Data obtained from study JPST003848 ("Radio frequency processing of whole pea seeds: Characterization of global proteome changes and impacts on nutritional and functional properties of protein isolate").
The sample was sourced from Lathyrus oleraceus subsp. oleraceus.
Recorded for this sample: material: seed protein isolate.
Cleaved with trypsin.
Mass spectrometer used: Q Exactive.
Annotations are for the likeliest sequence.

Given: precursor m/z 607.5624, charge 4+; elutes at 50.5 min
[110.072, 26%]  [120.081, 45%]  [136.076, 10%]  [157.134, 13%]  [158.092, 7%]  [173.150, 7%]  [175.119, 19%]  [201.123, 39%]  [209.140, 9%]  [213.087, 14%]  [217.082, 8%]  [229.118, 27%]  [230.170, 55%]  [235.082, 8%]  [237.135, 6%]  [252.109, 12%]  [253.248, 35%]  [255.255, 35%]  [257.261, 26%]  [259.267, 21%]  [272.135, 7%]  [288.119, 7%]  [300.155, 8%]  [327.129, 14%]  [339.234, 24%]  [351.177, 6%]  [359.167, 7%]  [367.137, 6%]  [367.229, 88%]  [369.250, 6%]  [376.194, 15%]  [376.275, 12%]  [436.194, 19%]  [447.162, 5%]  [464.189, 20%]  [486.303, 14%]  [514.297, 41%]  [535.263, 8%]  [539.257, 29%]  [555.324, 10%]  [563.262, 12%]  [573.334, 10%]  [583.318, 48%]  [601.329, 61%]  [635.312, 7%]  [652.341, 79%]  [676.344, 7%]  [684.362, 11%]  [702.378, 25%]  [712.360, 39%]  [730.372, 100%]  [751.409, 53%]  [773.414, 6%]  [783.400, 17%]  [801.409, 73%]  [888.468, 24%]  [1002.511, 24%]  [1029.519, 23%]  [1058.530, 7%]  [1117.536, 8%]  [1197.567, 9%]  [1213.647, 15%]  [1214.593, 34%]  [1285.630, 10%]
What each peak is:
b4: 730.372
b1: 367.229
y5: 652.341
b5: 801.409
b3: 601.329
cleaved tag: 230.170
y6: 751.409
b3-H2O: 583.318
F immonium: 120.081
b2: 514.297
int ID-CO: 201.123
b4-H2O: 712.360
y10: 1214.593
y4: 539.257
int ID: 229.118
H immonium: 110.072
a4: 702.378
y8: 1002.511
y7: 888.468
a1: 339.234
b7: 1029.519
int PDNH: 464.189
y1: 175.119
b5-H2O: 783.400
b9: 1213.647
y3: 376.194
int PDN: 327.129
int PD: 213.087
a2: 486.303
int NH: 252.109
y11: 1285.630
a3: 573.334
Y immonium: 136.076
y10-NH3: 1197.567
int HV-CO: 209.140
int AID: 300.155
int SE: 217.082
y9: 1117.536
int PDNHVL: 676.344
int SEA: 288.119
y2-NH3: 272.135
y1-NH3: 158.092
y5-NH3: 635.312
y3-NH3: 359.167
a5: 773.414
int NHV: 351.177
int HV: 237.135
int DNH: 367.137
Rank 1: (+229.16)-HFSEAIDLAPDNHVLYSNR (prob. 99%)
PTMs: a TMT 6/10/11-plex tag on the N-terminus; Elemental formula: C105[13C]4H164N29[15N]O33; Theoretical neutral mass: 2426.2182 Da; Protein's organism: Pisum sativum; Residues whose order the peaks leave open: I6-D7, S17-N18